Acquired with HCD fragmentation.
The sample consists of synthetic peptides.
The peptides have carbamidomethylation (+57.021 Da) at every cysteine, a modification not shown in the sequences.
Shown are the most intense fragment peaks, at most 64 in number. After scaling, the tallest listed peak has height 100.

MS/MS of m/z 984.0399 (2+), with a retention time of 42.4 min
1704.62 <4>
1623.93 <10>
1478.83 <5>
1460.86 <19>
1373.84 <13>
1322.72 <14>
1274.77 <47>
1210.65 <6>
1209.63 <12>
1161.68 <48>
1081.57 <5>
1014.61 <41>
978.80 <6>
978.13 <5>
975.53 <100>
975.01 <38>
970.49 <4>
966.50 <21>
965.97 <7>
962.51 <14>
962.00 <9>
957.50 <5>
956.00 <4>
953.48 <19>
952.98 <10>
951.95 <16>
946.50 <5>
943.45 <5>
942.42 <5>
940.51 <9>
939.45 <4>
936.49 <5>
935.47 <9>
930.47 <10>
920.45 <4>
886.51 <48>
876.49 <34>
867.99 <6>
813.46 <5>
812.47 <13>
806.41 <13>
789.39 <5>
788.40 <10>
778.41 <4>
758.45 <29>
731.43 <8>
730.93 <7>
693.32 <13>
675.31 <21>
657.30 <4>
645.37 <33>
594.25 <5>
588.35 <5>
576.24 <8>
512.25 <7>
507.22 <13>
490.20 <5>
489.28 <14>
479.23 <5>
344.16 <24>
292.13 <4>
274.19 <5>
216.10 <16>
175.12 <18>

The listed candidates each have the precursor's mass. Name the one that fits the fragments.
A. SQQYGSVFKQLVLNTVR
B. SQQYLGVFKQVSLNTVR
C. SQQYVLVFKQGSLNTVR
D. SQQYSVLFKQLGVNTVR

It is D, SQQYSVLFKQLGVNTVR.

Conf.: very high, 99%
Annotation: {"175.12": "y1", "216.10": "b2", "274.19": "y2", "292.13": "internal QY", "344.16": "b3", "479.23": "a4", "489.28": "y4", "490.20": "b4-NH3", "507.22": "b4", "576.24": "b5-H2O", "588.35": "y5", "594.25": "b5", "645.37": "y6", "675.31": "b6-H2O", "693.32": "b6", "730.93": "y13²⁺", "731.43": "y13²⁺ isotope", "758.45": "y7", "778.41": "a7", "788.40": "b7-H2O", "789.39": "b7-NH3", "806.41": "b7", "812.47": "y14²⁺", "867.99": "y15-NH3²⁺", "876.49": "y15²⁺", "886.51": "y8", "935.47": "b8-H2O", "940.51": "y16²⁺", "953.48": "b8", "975.53": "precursor-NH3²⁺", "1014.61": "y9", "1081.57": "b9", "1161.68": "y10", "1209.63": "b10", "1274.77": "y11", "1322.72": "b11", "1373.84": "y12", "1460.86": "y13", "1623.93": "y14"}